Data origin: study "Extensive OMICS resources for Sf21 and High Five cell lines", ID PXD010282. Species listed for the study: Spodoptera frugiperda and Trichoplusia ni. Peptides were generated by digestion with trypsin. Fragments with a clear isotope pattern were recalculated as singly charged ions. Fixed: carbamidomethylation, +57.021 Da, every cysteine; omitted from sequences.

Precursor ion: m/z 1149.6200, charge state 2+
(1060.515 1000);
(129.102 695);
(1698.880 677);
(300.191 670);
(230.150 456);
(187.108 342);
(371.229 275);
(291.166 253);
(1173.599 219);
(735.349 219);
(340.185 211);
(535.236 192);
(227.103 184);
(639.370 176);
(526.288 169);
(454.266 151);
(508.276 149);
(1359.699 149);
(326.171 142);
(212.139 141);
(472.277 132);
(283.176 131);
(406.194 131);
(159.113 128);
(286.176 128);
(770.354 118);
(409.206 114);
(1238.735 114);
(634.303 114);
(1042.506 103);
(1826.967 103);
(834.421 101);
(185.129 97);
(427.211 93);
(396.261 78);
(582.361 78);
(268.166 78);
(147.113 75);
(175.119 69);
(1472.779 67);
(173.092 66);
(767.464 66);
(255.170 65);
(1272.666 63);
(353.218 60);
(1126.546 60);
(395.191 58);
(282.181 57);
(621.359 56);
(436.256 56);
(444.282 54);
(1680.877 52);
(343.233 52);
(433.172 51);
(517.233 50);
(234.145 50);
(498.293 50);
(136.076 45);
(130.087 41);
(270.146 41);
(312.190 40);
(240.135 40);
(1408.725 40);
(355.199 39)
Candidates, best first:
#1 SVLATKPELSVIPEVTVEDGSK (prob. 99%)
Formula: C101H172N24O36 | Error: -4.9 ppm | Explained intensity: 85% | Backbone bonds with an ion: 18 of 21 | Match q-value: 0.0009 | Observed mass: 2297.225 Da | Stretches of unproven order: S1-V2, P7-E8, P13-E14
Peak labels: 1060.515 [y10], 129.102 [y1-H2O], 1698.880 [y16], 300.191 [b3], 230.150 [internal TK], 187.108 [b2], 371.229 [b4], 291.166 [y3], 1173.599 [y11], 735.349 [y7], 340.185 [internal PEL], 535.236 [y5], 227.103 [internal PE], 639.370 [internal PELSVI], 526.288 [internal PELSV], 454.266 [b5-H2O], 1359.699 [y13], 326.171 [internal PEV], 212.139 [internal TK-H2O], 472.277 [b5], 406.194 [y4], 159.113 [a2], 286.176 [internal LAT], 1238.735 [b12], 634.303 [y6], 1042.506 [y10-H2O], 1826.967 [y17], 834.421 [y8], 185.129 [internal LA], 582.361 [b6-H2O], 268.166 [internal LAT-H2O], 147.113 [y1], 1472.779 [y14], 173.092 [internal AT], 1272.666 [y12], 353.218 [b4-H2O], 282.181 [b3-H2O], 444.282 [a5], 1680.877 [y16-H2O], 343.233 [a4], 234.145 [y2], 130.087 [y1-NH3], 355.199 [internal KPE]